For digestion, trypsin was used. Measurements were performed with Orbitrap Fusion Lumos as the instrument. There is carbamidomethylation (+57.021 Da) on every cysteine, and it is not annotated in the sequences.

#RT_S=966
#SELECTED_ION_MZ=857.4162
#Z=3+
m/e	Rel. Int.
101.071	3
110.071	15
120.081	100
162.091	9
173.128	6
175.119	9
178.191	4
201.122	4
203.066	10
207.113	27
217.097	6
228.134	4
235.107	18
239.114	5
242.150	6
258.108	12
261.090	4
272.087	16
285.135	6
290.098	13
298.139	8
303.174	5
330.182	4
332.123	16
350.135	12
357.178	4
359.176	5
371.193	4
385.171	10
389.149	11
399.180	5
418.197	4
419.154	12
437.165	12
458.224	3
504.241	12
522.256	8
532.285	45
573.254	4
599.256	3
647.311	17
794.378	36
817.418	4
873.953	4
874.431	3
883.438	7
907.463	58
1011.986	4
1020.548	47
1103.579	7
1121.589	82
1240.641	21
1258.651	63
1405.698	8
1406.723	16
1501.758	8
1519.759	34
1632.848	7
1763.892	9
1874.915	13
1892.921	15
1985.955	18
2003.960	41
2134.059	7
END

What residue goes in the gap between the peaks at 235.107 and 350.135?
Peak-to-peak difference 115.028; matches aspartate (D), residue mass 115.027.

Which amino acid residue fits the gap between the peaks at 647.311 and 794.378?
The gap amounts to 147.067; the matching residue is phenylalanine (F) at residue mass 147.068.

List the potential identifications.
- FSDSLQEMINFHTILFDQTQR | 99%

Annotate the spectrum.
101.071 -> imm. Q; 110.071 -> imm. H; 120.081 -> imm. F; 173.128 -> internal SL-CO; 175.119 -> y1; 201.122 -> internal SL; 203.066 -> internal SD; 207.113 -> a2; 217.097 -> b2-H2O; 228.134 -> internal IN; 235.107 -> b2; 239.114 -> internal HT; 242.150 -> internal LQ; 258.108 -> internal QE; 261.090 -> internal EM; 272.087 -> internal SDS-H2O; 285.135 -> internal FH; 290.098 -> internal SDS; 303.174 -> y2; 332.123 -> b3-H2O; 350.135 -> b3; 359.176 -> internal MIN; 371.193 -> internal LQE; 389.149 -> internal QEM; 399.180 -> internal NFH; 419.154 -> b4-H2O; 437.165 -> b4; 458.224 -> internal SLQE; 504.241 -> internal LFDQ; 532.285 -> y4; 647.311 -> y5; 794.378 -> y6; 907.463 -> y7; 1020.548 -> y8; 1103.579 -> y9-H2O; 1121.589 -> y9; 1240.641 -> y10-H2O; 1258.651 -> y10; 1405.698 -> y11; 1501.758 -> y12-H2O; 1519.759 -> y12; 1632.848 -> y13; 1763.892 -> y14; 1874.915 -> y15-H2O; 1892.921 -> y15; 2003.960 -> y16-NH3; 2134.059 -> y17

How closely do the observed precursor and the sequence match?
Against the calculated m/z of 857.4163, the error is -0.1 ppm.